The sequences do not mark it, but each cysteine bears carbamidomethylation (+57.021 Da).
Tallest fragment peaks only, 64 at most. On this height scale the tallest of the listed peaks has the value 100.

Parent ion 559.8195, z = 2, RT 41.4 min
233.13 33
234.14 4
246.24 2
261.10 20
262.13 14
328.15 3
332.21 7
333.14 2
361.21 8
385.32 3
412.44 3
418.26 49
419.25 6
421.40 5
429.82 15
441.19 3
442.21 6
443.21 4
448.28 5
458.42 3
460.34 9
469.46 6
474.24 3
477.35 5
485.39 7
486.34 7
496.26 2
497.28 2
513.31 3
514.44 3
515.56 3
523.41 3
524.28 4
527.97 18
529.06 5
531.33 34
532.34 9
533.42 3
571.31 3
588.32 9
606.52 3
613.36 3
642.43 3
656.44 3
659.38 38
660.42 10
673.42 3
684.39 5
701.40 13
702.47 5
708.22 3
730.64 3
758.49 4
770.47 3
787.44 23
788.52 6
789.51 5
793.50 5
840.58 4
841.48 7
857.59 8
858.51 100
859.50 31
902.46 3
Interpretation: FIAQGQIVSR
Match probability: 55%
Alternative assignments: FAIQQGIVSR (10%); FAIQGQIVSR (10%)
Neutral mass: 1117.624 Da
Peak labels for the leading candidate: y2 (262.13) | y3 (361.21) | y4 (474.24) | y6 (659.38) | y7 (787.44) | y8 (858.51) | y8²⁺ (429.82) | b2 (261.10) | b3 (332.21) | b4 (460.34) | b7 (758.49) | b8 (857.59) | y8-NH3 (841.48) | b4-H2O (442.21) | a2 (233.13) | y6+i (660.42) | y7+i (788.52) | y8+i (859.50)

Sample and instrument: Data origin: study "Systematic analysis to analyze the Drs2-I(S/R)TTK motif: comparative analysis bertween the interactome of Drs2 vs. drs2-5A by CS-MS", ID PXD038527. Sample from Saccharomyces cerevisiae. Cryogenic lysis, DSSO crosslinking, GFP-Trap pull-down with stringent urea washes, on-bead reduction, alkylation and trypsin digestion, desalting; nanoLC C18 reversed-phase on LTQ-Orbitrap Velos Pro, positive mode, DDA top-20 CID. Recorded for this sample: material: cells; treatment: DSSO crosslinking 2.5 mM; extract: GFP-Trap pull-down. Peptides were produced with trypsin as the protease. These are CID spectra acquired on LTQ Orbitrap Velos. Fragment tolerance: 0.5 m/z.